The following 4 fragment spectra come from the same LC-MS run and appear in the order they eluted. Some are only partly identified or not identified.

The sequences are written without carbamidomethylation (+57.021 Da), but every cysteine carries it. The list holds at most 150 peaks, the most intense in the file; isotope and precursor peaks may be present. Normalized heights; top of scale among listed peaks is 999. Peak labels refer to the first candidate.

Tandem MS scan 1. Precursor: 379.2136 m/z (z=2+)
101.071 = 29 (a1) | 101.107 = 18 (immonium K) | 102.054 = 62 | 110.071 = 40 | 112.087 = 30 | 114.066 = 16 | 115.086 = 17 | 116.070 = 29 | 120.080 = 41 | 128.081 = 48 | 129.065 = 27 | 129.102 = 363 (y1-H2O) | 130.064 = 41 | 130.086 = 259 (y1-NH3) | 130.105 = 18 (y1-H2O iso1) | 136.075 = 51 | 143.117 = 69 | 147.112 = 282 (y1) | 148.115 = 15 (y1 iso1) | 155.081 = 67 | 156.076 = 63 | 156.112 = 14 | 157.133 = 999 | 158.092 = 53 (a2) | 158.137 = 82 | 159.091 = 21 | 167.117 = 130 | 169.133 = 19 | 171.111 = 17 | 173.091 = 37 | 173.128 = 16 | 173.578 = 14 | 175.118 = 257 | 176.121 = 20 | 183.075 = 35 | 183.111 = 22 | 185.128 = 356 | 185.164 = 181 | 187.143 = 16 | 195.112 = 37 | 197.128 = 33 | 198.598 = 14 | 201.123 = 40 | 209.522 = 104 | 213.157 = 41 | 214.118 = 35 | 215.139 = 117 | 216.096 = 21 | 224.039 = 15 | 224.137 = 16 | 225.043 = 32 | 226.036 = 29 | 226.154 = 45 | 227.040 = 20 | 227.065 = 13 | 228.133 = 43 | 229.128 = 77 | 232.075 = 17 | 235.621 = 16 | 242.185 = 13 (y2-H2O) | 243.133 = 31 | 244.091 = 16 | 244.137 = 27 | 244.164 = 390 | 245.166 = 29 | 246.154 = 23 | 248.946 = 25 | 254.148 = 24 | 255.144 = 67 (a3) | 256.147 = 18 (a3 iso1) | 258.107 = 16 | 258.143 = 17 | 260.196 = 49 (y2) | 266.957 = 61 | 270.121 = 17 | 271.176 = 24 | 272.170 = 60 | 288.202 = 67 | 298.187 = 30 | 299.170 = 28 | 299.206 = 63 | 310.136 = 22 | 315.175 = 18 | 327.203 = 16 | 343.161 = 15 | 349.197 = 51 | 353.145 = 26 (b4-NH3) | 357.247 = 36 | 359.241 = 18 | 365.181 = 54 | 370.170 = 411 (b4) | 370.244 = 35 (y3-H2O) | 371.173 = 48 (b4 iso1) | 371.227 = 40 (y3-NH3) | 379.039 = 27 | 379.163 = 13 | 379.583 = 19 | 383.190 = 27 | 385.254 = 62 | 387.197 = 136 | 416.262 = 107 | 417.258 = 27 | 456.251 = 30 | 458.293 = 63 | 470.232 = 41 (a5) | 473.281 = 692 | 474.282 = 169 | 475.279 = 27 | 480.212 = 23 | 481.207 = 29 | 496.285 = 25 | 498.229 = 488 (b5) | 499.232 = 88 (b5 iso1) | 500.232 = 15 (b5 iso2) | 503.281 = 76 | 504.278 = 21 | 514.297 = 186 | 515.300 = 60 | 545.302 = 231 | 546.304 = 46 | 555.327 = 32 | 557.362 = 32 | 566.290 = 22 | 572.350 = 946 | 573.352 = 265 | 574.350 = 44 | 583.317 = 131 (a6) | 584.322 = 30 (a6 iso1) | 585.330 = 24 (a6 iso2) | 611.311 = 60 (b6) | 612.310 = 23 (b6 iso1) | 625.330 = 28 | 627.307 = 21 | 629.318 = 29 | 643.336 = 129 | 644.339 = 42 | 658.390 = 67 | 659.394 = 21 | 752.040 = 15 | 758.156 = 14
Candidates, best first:
1. QGPSQLK, 0.80

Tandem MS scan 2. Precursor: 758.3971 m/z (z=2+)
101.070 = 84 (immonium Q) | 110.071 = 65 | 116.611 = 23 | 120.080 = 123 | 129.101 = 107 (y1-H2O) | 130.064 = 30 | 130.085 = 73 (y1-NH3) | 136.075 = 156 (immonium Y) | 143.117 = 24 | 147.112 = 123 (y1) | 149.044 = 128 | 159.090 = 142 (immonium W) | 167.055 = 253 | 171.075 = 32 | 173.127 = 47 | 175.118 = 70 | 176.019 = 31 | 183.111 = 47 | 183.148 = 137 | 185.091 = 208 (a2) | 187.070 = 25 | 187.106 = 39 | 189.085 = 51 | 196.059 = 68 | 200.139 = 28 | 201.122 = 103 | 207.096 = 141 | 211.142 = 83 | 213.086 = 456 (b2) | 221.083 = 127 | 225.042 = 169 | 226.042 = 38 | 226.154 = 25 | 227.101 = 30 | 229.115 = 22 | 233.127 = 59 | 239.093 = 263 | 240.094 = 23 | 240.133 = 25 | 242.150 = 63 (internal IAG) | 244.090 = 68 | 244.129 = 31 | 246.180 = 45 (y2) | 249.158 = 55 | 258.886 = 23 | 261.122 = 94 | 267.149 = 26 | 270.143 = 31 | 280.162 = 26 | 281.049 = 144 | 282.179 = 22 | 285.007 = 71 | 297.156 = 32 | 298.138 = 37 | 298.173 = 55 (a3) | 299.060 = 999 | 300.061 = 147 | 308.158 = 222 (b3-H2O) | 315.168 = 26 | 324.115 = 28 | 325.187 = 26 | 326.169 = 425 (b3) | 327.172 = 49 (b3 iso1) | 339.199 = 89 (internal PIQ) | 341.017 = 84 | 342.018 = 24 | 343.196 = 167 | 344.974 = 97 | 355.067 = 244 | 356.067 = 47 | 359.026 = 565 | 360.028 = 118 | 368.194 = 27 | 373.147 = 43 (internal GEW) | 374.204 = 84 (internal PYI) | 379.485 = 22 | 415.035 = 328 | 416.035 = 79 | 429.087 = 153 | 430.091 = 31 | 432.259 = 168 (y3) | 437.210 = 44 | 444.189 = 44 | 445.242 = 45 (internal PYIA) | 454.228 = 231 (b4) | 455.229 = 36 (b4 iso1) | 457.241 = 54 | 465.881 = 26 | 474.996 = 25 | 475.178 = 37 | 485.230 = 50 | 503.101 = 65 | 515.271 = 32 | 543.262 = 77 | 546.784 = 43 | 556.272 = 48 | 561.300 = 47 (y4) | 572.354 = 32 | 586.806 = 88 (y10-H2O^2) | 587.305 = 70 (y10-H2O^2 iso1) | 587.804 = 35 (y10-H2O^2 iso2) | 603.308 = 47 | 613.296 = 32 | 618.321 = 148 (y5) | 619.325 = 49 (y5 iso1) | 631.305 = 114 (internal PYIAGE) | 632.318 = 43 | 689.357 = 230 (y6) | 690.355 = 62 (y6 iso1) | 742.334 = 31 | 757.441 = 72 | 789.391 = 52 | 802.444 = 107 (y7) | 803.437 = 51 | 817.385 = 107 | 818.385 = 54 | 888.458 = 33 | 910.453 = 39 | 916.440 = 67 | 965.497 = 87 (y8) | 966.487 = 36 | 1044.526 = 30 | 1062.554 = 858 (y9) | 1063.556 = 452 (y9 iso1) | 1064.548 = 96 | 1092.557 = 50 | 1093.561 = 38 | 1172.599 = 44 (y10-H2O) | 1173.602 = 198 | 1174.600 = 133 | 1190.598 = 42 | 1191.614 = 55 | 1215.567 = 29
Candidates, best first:
1. DPIQPYIAGEWVK, 0.99
Modifications: none
Residues the ladder does not order: D1-P2

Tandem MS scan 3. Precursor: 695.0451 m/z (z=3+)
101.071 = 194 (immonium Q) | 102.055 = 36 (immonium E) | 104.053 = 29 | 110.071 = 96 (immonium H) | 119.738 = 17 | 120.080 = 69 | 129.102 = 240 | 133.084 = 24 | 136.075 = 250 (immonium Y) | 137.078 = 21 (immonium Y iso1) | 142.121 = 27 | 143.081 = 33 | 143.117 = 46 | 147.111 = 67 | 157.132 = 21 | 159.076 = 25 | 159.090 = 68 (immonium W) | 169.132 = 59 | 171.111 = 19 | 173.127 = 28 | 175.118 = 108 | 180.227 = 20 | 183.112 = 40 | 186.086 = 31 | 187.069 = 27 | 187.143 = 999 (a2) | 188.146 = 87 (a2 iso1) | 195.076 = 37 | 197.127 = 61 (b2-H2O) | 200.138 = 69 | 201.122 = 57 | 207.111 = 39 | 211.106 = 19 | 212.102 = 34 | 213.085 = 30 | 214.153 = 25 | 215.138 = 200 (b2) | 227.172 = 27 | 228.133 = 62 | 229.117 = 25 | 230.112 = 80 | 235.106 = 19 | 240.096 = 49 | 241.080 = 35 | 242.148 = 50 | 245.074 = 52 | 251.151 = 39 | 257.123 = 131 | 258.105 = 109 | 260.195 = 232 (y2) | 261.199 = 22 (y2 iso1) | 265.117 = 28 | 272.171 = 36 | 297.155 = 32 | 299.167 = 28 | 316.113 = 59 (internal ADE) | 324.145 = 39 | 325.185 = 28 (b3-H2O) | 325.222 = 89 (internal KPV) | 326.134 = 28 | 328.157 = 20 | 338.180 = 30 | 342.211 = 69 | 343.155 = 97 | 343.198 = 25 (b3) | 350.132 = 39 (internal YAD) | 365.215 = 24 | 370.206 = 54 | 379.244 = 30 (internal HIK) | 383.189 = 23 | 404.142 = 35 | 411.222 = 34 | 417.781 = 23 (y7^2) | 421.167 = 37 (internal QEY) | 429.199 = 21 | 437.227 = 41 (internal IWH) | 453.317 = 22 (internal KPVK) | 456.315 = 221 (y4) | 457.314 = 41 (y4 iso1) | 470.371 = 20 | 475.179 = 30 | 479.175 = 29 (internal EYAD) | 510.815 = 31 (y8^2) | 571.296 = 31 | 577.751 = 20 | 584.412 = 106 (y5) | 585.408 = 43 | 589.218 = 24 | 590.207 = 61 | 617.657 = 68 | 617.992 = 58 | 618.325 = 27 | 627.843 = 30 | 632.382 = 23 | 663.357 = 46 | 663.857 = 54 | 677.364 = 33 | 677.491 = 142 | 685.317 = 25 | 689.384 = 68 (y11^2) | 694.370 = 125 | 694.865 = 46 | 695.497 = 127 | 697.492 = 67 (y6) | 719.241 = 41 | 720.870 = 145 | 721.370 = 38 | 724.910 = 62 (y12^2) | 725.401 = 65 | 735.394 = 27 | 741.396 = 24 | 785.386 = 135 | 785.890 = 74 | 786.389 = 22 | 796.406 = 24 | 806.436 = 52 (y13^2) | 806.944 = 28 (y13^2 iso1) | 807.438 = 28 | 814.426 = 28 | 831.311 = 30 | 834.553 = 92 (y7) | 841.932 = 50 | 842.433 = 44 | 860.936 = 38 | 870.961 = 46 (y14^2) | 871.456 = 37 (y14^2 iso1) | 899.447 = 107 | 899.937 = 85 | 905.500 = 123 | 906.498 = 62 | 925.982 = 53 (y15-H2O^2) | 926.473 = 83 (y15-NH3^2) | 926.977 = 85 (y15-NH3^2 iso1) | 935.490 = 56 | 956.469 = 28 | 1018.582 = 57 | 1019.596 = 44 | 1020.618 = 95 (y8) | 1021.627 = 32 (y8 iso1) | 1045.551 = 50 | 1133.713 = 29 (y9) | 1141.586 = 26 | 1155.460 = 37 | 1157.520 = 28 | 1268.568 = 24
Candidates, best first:
1. TIQEYADEIWHIKPVKL, 0.99
Modifications: none
Residues the ladder does not order: T1-I2, D7-E8, P14-V15, K16-L17

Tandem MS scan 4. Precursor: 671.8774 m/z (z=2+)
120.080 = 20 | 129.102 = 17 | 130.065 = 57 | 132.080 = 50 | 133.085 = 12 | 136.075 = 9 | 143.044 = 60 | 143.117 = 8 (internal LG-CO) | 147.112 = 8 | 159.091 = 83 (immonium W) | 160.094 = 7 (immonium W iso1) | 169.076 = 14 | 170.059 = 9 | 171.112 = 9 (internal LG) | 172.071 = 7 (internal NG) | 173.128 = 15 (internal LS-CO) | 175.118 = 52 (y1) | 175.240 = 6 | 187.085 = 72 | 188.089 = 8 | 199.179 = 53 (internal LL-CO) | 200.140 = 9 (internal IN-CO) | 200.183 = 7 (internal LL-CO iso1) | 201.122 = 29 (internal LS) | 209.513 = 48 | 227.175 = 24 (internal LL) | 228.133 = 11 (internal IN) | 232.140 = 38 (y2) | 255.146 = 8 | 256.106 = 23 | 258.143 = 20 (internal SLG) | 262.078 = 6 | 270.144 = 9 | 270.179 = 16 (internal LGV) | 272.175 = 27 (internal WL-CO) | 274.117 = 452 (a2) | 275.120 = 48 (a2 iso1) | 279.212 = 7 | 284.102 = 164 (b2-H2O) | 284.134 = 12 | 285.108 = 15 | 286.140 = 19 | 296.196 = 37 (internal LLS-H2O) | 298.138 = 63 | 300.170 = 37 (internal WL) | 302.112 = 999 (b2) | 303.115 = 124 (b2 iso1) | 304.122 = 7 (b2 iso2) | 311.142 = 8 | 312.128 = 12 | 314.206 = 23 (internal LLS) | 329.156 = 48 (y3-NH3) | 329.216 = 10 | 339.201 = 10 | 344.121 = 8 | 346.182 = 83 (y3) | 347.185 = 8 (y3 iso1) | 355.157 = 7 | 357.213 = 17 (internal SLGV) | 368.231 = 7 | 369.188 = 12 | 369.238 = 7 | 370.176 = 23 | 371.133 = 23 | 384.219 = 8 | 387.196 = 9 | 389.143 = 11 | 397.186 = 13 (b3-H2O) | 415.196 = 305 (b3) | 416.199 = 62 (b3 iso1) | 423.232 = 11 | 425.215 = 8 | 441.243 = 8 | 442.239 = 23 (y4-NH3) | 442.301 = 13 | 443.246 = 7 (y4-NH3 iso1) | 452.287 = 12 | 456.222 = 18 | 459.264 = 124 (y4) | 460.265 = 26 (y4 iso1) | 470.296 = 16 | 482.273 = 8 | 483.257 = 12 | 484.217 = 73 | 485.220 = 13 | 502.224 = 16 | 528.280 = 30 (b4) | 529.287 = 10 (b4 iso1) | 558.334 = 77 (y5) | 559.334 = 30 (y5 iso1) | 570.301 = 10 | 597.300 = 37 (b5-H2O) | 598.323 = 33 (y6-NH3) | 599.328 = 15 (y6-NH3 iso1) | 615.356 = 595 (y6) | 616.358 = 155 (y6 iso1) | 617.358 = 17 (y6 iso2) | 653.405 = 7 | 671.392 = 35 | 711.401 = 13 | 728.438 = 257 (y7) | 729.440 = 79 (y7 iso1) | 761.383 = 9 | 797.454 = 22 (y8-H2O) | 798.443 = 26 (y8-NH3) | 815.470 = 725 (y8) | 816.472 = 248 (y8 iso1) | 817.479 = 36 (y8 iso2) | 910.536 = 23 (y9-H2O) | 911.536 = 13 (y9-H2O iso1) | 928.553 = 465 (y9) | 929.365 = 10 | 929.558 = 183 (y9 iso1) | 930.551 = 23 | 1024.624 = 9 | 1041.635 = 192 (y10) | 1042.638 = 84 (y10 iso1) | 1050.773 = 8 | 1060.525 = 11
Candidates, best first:
1. DWLLSLGVINGR, 0.99
Modifications: none
Residues the ladder does not order: D1-W2

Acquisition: Proteins were proteolysed with trypsin. Source instrument: Q Exactive HF-X.